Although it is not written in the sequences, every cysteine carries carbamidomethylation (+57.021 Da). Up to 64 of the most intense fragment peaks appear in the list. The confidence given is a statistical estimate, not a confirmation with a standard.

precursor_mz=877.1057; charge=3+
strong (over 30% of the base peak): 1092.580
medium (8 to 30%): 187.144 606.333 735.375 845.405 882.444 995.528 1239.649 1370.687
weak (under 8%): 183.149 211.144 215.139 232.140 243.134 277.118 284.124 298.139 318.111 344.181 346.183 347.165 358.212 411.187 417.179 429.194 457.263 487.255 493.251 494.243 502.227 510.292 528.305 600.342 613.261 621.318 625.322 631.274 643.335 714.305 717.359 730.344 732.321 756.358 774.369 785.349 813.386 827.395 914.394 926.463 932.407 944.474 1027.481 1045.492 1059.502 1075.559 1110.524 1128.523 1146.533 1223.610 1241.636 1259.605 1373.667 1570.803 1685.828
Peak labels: int(PL-CO) at 183.149, a2 at 187.144, int(PL) at 211.144, b2 at 215.139, y2 at 232.140, int(IE) at 243.134, int(FE) at 277.118, int(ADM) at 318.111, b3 at 344.181, y3 at 346.183, int(FPL) at 358.212, int(DMAV) at 417.179, int(ELAD) at 429.194, b4 at 457.263, int(PLFE) at 487.255, y4 at 493.251, b5-H2O at 510.292, b5 at 528.305, int(PLFEI) at 600.342, y5 at 606.333, b6-H2O at 625.322, y6 at 735.375, b7-H2O at 756.358, b7 at 774.369, b8-H2O at 827.395, b8 at 845.405, y7 at 882.444, b9-H2O at 926.463, b9 at 944.474, y8 at 995.528, b10 at 1059.502, y9-NH3 at 1075.559, y9 at 1092.580, b11-H2O at 1128.523, b11 at 1146.533, y10 at 1239.649, b12 at 1259.605, y11 at 1370.687, y13 at 1570.803, y14 at 1685.828
Shortlist:
1) TIELADMAVDSLMFPLFEIFNGR	99%
Modifications: none
Mass error: -0.6 ppm
Intensity explained: 89%
Cleavages seen: 19 of 22
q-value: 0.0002
Order taken from the database: T1-I2, D6-M7, G22-R23

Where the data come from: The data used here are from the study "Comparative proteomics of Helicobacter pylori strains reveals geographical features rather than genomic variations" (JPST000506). Sample conditions: organism: Helicobacter pylori. Cleaved with trypsin.